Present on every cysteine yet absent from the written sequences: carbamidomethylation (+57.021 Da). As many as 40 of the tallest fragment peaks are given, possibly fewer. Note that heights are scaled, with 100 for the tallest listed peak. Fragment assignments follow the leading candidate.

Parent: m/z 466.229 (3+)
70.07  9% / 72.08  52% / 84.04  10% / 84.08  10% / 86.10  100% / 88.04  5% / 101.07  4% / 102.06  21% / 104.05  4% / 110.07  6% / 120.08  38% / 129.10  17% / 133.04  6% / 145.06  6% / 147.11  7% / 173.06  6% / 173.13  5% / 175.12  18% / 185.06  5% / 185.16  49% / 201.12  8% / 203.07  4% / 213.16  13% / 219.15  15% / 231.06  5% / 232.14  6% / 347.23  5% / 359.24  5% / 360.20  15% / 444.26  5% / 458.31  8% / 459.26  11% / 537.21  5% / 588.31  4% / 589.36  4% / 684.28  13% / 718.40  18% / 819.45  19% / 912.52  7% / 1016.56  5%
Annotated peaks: 86.10 -> imm. L/I | 72.08 -> imm. V | 120.08 -> imm. F | 102.06 -> imm. E | 175.12 -> y1+ | 360.20 -> y3+ | 459.26 -> y4+ | 84.04 -> imm. E-H2O | 84.08 -> imm. K-NH3 | 232.14 -> y2+ | 133.04 -> imm. C(cam) | 101.07 -> imm. Q | 104.05 -> imm. M | 588.31 -> y5+
Call: FKLMCEEVQGR (near certain, 99%)
Mods: only the fixed ones
Molecular formula: C59H97N17O18S2
Intensity explained: 54%
Bond coverage: 5 of 10
Organism: Nematostella vectensis
Observed mass: 1395.665 Da
Stretches of unproven order: F1-E6

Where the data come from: The sample derives from Nematostella vectensis. Protease for the digest: trypsin. The instrument in this experiment was Q Exactive. Processing: isotope clusters collapsed and converted to charge 1; other peaks left as measured.